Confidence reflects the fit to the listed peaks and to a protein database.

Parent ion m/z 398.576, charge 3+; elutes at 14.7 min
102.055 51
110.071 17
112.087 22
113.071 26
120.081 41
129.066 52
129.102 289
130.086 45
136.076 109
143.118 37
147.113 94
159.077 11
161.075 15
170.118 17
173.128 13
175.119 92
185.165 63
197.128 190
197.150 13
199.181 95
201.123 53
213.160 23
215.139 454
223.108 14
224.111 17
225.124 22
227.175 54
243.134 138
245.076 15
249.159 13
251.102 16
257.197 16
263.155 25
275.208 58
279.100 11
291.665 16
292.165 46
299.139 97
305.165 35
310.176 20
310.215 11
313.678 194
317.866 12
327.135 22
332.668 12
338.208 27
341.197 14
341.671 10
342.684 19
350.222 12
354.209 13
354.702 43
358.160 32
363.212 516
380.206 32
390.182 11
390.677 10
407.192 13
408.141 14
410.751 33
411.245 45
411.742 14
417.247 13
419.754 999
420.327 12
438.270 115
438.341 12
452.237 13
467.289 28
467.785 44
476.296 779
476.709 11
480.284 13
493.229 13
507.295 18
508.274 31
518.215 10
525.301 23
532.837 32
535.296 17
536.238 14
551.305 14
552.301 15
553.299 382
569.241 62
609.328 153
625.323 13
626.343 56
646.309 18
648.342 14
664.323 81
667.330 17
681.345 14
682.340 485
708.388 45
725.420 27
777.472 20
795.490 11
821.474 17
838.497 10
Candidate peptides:
1. EIILVTGHRR	99%
Formula: C52H92N18O14
Matched intensity: 58%
Bonds covered: 7 of 9
Protein: UDP-N-acetylglucosamine 2-epimerase (non-hydrolyzing) (Celly_2629, F0R9V1)
Residues the ladder does not order: G7-R9
Fragment matches:
a1	102.055
H immonium	110.071
R-NH3 immonium	112.087
int. TG	159.077
int. VT-CO	173.128
y1	175.119
int. LV-CO	185.165
int. II-CO	199.181
int. VT	201.123
int. LV	213.160
a2	215.139
b2-H2O	225.124
int. II	227.175
b2	243.134
y4++	263.155
y5-NH3++	305.165
y5++	313.678
y8+++	317.866
b3-H2O	338.208
y6-H2O++	354.209
y6-NH3++	354.702
y6++	363.212
y7-H2O++	410.751
y7-NH3++	411.245
y7++	419.754
int. TGHR	452.237
y8-H2O++	467.289
y8-NH3++	467.785
y8++	476.296
y4-NH3	508.274
y4	525.301
y9++	532.837
y5	626.343
y6-NH3	708.388
y6	725.420
y7-NH3	821.474
y7	838.497

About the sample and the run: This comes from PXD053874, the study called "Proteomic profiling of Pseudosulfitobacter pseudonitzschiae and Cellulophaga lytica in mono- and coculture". Species in the dataset: Cellulophaga lytica and Pseudosulfitobacter pseudonitzschiae. The sample was digested using trypsin. Instrument: Orbitrap Exploris 480, HCD.